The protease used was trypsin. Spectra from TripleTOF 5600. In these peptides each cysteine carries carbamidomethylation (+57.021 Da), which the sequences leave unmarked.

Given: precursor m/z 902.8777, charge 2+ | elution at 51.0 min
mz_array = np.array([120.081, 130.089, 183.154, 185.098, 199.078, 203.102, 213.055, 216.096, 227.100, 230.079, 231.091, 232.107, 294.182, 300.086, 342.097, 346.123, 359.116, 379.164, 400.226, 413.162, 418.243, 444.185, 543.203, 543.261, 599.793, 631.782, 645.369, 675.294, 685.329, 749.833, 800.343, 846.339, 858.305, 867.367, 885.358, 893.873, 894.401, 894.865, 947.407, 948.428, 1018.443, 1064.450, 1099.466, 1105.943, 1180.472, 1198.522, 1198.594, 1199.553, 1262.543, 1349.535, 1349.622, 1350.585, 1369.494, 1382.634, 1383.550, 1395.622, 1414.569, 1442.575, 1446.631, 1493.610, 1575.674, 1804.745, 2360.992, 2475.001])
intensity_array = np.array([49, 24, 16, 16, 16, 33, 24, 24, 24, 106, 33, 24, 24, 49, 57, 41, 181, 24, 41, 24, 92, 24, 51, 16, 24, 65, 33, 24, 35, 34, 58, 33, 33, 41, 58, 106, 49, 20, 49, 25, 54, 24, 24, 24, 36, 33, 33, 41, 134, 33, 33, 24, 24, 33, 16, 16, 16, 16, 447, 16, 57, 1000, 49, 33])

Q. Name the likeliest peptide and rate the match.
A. NDEPSPM(+15.99)AFDNNYFK
Certainty: 99%

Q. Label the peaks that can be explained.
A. 120.081 [imm(F)], 130.089 [y1-NH3], 230.079 [b2], 294.182 [y2], 342.097 [b3-NH3], 359.116 [b3], 543.203 [b5], 631.782 [y10++], 675.294 [y11++], 685.329 [y5], 800.343 [y6], 893.873 [precursor-H2O++], 947.407 [y7], 1018.443 [y8], 1262.543 [y10], 1382.634 [y12-CH4SO], 1446.631 [y12], 1575.674 [y13], 1804.745 [precursor]

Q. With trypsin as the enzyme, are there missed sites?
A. None.